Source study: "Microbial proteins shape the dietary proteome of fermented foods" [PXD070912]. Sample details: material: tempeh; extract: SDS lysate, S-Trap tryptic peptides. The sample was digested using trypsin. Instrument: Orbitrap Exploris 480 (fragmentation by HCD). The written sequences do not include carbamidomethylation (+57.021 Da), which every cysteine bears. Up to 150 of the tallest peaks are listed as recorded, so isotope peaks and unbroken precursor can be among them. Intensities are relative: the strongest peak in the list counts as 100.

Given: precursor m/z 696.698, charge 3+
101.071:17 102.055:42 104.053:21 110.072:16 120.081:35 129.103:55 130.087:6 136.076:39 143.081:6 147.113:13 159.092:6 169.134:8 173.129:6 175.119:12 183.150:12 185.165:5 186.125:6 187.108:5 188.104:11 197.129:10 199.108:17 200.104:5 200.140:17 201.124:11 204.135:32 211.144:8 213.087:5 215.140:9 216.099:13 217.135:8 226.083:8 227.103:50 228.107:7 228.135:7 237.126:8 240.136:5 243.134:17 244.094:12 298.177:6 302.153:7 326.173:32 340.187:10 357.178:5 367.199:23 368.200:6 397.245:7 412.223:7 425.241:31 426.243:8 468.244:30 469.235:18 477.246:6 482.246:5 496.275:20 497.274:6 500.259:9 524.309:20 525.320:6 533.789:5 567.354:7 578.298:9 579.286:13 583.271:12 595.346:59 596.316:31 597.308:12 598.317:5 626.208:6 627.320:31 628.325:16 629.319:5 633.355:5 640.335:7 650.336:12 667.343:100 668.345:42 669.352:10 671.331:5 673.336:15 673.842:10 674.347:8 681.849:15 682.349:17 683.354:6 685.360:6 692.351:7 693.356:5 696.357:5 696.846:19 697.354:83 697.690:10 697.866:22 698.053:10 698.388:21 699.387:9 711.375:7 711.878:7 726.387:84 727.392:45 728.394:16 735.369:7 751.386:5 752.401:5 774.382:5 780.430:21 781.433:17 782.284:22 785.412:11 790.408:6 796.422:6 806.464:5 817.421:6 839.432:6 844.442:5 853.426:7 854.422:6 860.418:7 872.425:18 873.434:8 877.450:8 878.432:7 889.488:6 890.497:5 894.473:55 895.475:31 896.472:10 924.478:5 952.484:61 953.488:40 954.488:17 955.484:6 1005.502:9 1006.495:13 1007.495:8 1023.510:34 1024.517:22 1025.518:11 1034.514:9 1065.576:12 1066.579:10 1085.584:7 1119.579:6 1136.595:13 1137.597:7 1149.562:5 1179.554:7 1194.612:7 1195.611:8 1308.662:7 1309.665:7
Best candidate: VPEVVAMPELENLAQTYGK
Confidence: 95%
Mods: none | Calculated mass: 2087.0609 Da | Matched intensity: 70% | Bonds covered: 15 of 18
Peaks accounted for: 101.071 = immonium Q; 102.055 = immonium E; 104.053 = immonium M; 129.103 = y1-H2O; 130.087 = y1-NH3; 136.076 = immonium Y; 147.113 = y1; 169.134 = a2; 186.125 = y2-H2O; 187.108 = y2-NH3; 197.129 = b2; 199.108 = int. PE-CO; 200.104 = int. AQ; 200.140 = int. NL-CO; 204.135 = y2; 215.140 = int. EL-CO; 216.099 = int. EN-CO; 226.083 = int. EN-H2O; 227.103 = int. PE; 228.107 = int. PE isotope; 228.135 = int. NL; 243.134 = int. EL; 244.094 = int. EN; 298.177 = a3; 302.153 = int. VAM; 326.173 = b3; 340.187 = int. PEL; 357.178 = int. LEN; 367.199 = y3; 368.200 = y3 isotope; 397.245 = a4; 425.241 = b4; 426.243 = b4 isotope; 468.244 = y4; 496.275 = int. PEVVA; 497.274 = int. PEVVA isotope; 524.309 = b5; 567.354 = a6; 578.298 = y5-H2O; 583.271 = int. PELEN; 595.346 = b6; 627.320 = int. PEVVAM; 628.325 = int. PEVVAM isotope; 667.343 = y6; 668.345 = y6 isotope; 669.352 = y6 2nd isotope; 673.336 = y12-NH3++; 673.842 = y12-NH3++ isotope; 674.347 = y12-NH3++ 2nd isotope; 681.849 = y12++; 682.349 = y12++ isotope; 696.357 = int. PELENL; 698.388 = a7; 699.387 = a7 isotope; 726.387 = b7; 727.392 = b7 isotope; 728.394 = b7 2nd isotope; 774.382 = y14-NH3++; 780.430 = y7; 781.433 = y7 isotope; 877.450 = y8-NH3; 894.473 = y8; 895.475 = y8 isotope; 896.472 = y8 2nd isotope; 952.484 = b9; 953.488 = b9 isotope; 954.488 = b9 2nd isotope; 955.484 = b9 3rd isotope; 1005.502 = y9-H2O; 1006.495 = y9-NH3; 1007.495 = y9-NH3 isotope; 1023.510 = y9; 1024.517 = y9 isotope; 1025.518 = y9 2nd isotope; 1065.576 = b10; 1066.579 = b10 isotope; 1119.579 = y10-NH3; 1136.595 = y10; 1137.597 = y10 isotope; 1194.612 = b11; 1195.611 = b11 isotope; 1308.662 = b12; 1309.665 = b12 isotope